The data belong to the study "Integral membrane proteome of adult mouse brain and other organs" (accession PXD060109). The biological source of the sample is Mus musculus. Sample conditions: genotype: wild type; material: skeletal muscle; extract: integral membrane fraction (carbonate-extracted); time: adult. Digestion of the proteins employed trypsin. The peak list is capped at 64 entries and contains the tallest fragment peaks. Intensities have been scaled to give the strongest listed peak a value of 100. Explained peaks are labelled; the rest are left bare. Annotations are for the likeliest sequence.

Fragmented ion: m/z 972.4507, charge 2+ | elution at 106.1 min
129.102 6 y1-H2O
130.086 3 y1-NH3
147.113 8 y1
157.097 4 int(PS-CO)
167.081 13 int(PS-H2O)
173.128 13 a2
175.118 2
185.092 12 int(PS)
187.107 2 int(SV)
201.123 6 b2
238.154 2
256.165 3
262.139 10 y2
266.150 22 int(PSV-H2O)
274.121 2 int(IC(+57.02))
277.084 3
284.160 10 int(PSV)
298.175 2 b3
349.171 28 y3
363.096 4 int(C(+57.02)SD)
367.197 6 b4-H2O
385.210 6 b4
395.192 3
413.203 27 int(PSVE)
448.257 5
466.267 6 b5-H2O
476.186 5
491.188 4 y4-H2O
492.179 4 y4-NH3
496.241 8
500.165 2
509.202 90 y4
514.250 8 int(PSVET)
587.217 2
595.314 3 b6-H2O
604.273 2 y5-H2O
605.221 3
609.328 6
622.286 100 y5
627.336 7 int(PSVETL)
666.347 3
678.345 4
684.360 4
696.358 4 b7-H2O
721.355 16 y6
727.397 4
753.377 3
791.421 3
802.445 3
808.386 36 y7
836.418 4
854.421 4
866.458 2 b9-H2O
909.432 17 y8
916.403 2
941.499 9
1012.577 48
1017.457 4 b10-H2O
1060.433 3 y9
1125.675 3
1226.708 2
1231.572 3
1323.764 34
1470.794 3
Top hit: SLPSVETLGC(+47.98)TSVIC(+57.02)SDK
Confidence in the match: probable
Modifications: trioxidation on C10 and carbamidomethylation on C15; Molecular formula: C78H134N20O33S2; Precursor mass error: +0.3 ppm; Intensity explained: 73%; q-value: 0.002; Order taken from the database: S1-L2, V5-G9